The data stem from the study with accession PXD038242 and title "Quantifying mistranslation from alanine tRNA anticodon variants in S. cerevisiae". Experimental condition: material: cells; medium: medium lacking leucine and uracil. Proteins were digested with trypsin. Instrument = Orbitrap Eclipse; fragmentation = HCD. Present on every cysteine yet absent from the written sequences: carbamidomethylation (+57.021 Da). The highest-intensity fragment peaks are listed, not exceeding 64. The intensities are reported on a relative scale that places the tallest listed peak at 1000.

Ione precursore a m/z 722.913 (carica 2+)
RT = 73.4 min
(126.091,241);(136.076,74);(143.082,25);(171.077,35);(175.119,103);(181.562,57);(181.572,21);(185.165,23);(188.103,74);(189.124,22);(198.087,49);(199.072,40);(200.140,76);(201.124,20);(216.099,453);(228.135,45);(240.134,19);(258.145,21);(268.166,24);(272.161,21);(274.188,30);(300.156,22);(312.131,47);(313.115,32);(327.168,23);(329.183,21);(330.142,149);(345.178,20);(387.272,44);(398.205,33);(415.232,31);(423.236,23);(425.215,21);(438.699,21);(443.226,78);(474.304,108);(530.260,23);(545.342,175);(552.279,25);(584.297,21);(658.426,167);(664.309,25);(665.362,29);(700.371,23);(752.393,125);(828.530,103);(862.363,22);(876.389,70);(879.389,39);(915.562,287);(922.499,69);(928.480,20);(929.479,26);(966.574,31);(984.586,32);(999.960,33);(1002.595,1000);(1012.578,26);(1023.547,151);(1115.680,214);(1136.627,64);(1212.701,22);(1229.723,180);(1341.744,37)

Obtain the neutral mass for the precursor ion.
1443.811 Da, found by subtracting 1.00728 from the m/z and multiplying the difference by 2.

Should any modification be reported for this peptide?
Yes, modified as follows: acetylation on K7.

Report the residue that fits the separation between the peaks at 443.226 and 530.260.
Peak-to-peak difference 87.034; matches serine (S), residue mass 87.032.

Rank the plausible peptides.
{"NTNISSK(+42.01)IASLVR": "almost certain, 99%"}

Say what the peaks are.
imm(K(ac)-17) at 126.091 | y1 at 175.119 | a2 at 188.103 | b2-18 at 198.087 | b2-17 at 199.072 | int. NI-28 at 200.140 | int. IS at 201.124 | b2 at 216.099 | int. NI at 228.135 | int. SK(+42.01)-18 at 240.134 | int. SK(+42.01) at 258.145 | int. IAS at 272.161 | y2 at 274.188 | b3-18 at 312.131 | b3-17 at 313.115 | int. SSK(+42.01)-18 at 327.168 | int. TNI at 329.183 | b3 at 330.142 | int. SSK(+42.01) at 345.178 | y3 at 387.272 | a4 at 415.232 | b4-18 at 425.215 | b4 at 443.226 | y4 at 474.304 | b5 at 530.260 | y5 at 545.342 | y6 at 658.426 | y7 at 828.530 | y8 at 915.562 | y9-18 at 984.586 | y9 at 1002.595 | y10 at 1115.680 | y11-17 at 1212.701 | y11 at 1229.723